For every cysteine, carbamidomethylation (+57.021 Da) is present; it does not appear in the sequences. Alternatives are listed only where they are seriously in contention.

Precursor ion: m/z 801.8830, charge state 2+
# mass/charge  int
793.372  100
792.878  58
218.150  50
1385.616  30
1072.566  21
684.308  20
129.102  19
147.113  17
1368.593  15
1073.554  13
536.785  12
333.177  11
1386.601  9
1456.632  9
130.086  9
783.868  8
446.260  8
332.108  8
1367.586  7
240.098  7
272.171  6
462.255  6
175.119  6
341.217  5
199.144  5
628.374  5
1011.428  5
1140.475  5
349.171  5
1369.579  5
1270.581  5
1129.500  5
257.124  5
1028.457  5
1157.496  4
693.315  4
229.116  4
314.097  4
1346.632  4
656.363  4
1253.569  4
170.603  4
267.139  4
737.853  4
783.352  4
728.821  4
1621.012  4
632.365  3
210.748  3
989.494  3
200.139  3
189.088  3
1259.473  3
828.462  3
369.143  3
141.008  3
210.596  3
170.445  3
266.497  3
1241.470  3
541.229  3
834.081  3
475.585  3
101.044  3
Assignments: [(147.113, "y(1)"), (218.150, "y(2)"), (333.177, "y(3)"), (446.260, "y(4)"), (989.494, "y(8)"), (1346.632, "y(11)"), (737.853, "y(12)²⁺"), (257.124, "b(2)"), (1028.457, "b(8)"), (1157.496, "b(9)"), (1270.581, "b(10)"), (1385.616, "b(11)"), (693.315, "b(11)²⁺"), (1456.632, "b(12)"), (728.821, "b(12)²⁺"), (129.102, "y(1)-H2O"), (130.086, "y(1)-NH3"), (200.139, "y(2)-H2O"), (240.098, "b(2)-NH3"), (369.143, "b(3)-NH3"), (1011.428, "b(8)-NH3"), (1140.475, "b(9)-NH3"), (1253.569, "b(10)-NH3"), (1367.586, "b(11)-H2O"), (1368.593, "b(11)-NH3"), (684.308, "b(11)-H2O²⁺"), (792.878, "parent-H2O²⁺"), (793.372, "parent-NH3²⁺"), (229.116, "internal LD")]
Likeliest peptide: QQELDREEELDAK
Estimated confidence: 99%
Formula: C65H107N19O28 | Theoretical neutral mass: 1601.7533 Da | Mass error: -1.2 ppm | Cleavages seen: 8 of 12 | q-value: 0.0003 | Precursor neutral mass: 1601.751 Da | Order taken from the database: E3-D5, R6-E8

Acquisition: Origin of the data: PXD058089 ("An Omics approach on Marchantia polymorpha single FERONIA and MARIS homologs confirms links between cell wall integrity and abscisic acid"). Organism: Marchantia polymorpha. The sample: run type: fraction series; material: thallus with rhizoids; pooled conditions: Tak-1, Tak-2, Mpfer-1, Mpmri-1; extract: strong cation exchange fractionation; fraction: SCX fraction 6. Proteins were proteolysed with trypsin. Tandem mass spectra were obtained on Q Exactive Plus by means of HCD fragmentation.